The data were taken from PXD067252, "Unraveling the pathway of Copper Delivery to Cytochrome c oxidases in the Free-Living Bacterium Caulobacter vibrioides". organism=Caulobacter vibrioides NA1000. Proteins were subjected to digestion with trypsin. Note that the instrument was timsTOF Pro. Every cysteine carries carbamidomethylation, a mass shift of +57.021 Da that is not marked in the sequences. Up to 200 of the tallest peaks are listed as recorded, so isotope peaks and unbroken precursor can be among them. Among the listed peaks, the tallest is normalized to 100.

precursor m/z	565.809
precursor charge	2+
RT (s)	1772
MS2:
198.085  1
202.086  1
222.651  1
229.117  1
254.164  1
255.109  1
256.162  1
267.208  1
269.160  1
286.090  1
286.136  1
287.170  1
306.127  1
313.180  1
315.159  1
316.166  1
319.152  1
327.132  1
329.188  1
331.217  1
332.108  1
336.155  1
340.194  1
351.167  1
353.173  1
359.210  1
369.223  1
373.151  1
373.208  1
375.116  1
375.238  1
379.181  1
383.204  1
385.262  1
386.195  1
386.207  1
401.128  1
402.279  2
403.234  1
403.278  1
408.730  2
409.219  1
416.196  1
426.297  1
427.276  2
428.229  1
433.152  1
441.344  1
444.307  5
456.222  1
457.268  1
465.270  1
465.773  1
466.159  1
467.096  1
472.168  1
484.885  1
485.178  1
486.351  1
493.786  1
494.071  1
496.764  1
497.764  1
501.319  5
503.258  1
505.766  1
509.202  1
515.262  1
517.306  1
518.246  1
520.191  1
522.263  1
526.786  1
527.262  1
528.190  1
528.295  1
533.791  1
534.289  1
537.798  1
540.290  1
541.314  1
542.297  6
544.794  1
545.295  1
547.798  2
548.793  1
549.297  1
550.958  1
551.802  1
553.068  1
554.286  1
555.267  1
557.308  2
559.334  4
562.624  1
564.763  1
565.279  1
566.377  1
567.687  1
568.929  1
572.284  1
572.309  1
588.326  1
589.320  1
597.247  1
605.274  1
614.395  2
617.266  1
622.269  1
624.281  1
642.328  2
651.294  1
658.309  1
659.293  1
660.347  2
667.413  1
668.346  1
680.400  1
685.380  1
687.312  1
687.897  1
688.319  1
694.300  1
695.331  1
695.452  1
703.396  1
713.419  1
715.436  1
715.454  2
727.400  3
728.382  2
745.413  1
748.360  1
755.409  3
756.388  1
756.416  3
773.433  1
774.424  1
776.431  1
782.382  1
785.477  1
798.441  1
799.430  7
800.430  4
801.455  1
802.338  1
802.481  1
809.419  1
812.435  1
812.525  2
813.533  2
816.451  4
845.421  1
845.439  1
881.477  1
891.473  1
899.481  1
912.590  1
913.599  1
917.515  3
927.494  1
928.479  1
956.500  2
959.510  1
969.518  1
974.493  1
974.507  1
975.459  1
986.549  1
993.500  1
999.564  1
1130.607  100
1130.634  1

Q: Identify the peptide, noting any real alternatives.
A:
1. GSGIAWDLRR: 99%

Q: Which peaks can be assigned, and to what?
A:
* 444.307 = y3
* 559.334 = y4
* 745.413 = y5
* 373.208 = y5 2+
* 816.451 = y6
* 408.730 = y6 2+
* 465.270 = y7 2+
* 986.549 = y8
* 493.786 = y8 2+
* 202.086 = b3
* 386.207 = b5
* 572.284 = b6
* 687.312 = b7
* 956.500 = b9
* 426.297 = y3-H2O
* 427.276 = y3-NH3
* 727.400 = y5-H2O
* 728.382 = y5-NH3
* 798.441 = y6-H2O
* 799.430 = y6-NH3
* 528.295 = y9-H2O 2+
* 782.382 = b8-H2O
* 1130.607 = p
* 373.151 = int AWD
* 428.229 = int GIAW
* 465.773 = y7 2+ isotope
* 688.319 = b7 isotope
* 800.430 = y6-NH3 isotope

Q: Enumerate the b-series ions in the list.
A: b3, b5, b6, b7 and b9.